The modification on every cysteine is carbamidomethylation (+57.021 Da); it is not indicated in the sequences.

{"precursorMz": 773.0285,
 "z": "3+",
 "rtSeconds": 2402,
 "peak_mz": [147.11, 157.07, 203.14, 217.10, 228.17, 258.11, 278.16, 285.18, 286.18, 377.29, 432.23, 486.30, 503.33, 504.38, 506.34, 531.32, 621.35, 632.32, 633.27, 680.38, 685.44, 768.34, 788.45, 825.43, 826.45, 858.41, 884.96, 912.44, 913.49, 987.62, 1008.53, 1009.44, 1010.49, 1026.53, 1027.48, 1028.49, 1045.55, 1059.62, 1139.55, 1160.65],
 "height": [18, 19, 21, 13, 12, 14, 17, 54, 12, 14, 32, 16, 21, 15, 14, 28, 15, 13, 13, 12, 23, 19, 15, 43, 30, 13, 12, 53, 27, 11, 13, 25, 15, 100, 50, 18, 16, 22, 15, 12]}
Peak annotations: y1 (147.11), y2 (278.16), y3 (377.29), y4 (506.34), y5 (621.35), y6 (768.34), y7 (825.43), y8 (912.44), y9 (1026.53), y10 (1139.55), b2 (157.07), b3 (285.18), b4 (432.23), b5 (531.32), b7 (788.45), y9-NH3 (1009.44), y16-H2O²⁺ (884.96), b8-NH3 (858.41), a5 (503.33), y8 13C (913.49), y9-NH3 13C (1010.49), y9 13C (1027.48)
Possible sequences:
#1 GVQFVQESTDSINSGFDEVMK [0.99]
Mods: none
Error: +2.4 ppm
Matched intensity: 68%
Protein: Elongation factor 2 (fusA, A9A4F5)
Protein positions: 548-568
Order not shown by the fragments: G1-V2, Q6-E7, S8-S11

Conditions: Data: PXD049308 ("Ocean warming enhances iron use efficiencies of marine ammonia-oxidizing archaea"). Material from Nitrosopumilus maritimus SCM1 was analysed. The study asks how growth temperature and iron availability interact to shape iron requirements and iron use efficiency in the marine ammonia-oxidizing archaeon Nitrosopumilus maritimus SCM1. Cultures were grown at 23, 27 and 32 °C under low-iron (250 nM) and high-iron (1.25 µM) conditions, and whole-cell proteomes were compared. The sample: strain: SCM1; material: whole cells; medium: trace metal clean medium with 1 mM ammonia. Protease for the digest: trypsin. Instrument of acquisition: Orbitrap Fusion. MS2 resolution: low (0.5 m/z tolerance).